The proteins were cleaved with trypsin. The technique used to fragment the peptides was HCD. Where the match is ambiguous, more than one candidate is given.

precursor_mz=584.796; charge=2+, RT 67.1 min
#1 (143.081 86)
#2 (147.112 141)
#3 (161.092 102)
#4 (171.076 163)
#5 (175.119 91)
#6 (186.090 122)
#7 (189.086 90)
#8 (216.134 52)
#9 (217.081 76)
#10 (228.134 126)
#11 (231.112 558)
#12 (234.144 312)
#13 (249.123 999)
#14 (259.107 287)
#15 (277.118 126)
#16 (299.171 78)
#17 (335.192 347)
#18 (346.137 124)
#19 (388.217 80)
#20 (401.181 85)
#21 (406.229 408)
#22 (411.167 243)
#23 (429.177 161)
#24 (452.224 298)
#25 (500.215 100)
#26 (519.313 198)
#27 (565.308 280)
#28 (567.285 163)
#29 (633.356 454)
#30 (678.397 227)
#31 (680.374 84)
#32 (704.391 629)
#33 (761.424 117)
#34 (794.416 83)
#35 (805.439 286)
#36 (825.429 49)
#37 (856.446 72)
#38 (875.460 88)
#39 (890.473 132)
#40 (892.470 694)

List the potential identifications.
EFSTANLATSK
Match confidence: 0.99
Not ruled out: none in contention

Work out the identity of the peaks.
147.112: y1 | 161.092: internal-ST-CO | 171.076: internal-ST-H2O | 189.086: internal-ST | 216.134: y2-H2O | 228.134: internal-NL | 234.144: y2 | 249.123: a2 | 259.107: b2-H2O | 277.118: b2 | 299.171: internal-ANL | 335.192: y3 | 346.137: b3-H2O | 388.217: y4-H2O | 406.229: y4 | 519.313: y5 | 633.356: y6 | 704.391: y7 | 805.439: y8 | 892.470: y9

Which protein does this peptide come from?
Acyl-[acyl-carrier-protein]--UDP-N-acetylglucosamine O-acyltransferase (B9G79_11360, A0A1Z3N9H5, Bdellovibrio bacteriovorus), residues 95 to 105.

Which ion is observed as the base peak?
What appears at m/z 249.123 is a2, namely the first 2 residues (EF), charge 1+, minus CO.